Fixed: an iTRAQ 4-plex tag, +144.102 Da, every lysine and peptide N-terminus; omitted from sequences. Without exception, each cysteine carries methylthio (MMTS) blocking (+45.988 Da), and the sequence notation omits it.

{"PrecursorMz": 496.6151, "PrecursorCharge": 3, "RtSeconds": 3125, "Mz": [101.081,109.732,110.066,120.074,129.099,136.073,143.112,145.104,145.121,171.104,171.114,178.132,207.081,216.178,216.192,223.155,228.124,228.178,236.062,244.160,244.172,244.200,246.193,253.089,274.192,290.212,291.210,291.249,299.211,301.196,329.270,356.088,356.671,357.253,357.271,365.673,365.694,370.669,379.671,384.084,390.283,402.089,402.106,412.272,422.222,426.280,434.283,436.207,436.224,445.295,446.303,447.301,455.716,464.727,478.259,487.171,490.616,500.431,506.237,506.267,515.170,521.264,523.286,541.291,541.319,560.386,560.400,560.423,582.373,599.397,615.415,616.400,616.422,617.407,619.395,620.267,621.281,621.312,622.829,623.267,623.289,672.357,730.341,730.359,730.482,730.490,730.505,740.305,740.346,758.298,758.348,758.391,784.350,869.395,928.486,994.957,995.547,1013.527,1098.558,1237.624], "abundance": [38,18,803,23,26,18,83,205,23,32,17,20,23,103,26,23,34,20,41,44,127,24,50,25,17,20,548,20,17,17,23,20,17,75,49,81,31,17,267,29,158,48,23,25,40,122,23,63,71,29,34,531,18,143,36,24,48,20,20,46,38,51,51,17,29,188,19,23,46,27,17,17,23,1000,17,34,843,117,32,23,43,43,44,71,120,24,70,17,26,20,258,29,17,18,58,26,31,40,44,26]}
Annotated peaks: 291.210 y1, 390.283 y2, 447.301 y3, 560.386 y4, 617.407 y5, 730.490 y6, 434.283 y7^2+, 622.829 y10^2+, 244.172 b1, 357.253 b2, 506.267 b3, 621.281 b4, 758.348 b5, 379.671 b5^2+, 436.224 b6^2+, 464.727 b7^2+, 521.264 b8^2+, 1098.558 b9, 274.192 y1-NH3, 740.346 b5-H2O, 370.669 b5-H2O^2+, 455.716 b7-H2O^2+, 216.178 a1, 329.270 a2, 478.259 a3, 730.341 a5, 490.616 precursor-H2O^3+, 402.089 int CDH, 515.170 int ICDH
Ranked matches:
1) VICDHLGLGVK (99%)
Mods: only the fixed ones
Theoretical neutral mass: 1486.8244 Da
Error: -0.6 ppm
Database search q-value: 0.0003
Source protein: UDP-arabinopyranose mutase 1 (RGP1, Q9SRT9)
Location: 255-265
Species: Arabidopsis thaliana

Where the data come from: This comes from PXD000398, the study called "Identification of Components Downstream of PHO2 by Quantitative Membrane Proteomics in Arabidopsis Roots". The sample originates from Arabidopsis thaliana. Experimental condition: material: root; fraction: SCX fraction 48. Digestion of the proteins employed trypsin. Measurements were performed with TripleTOF 5600 as the instrument.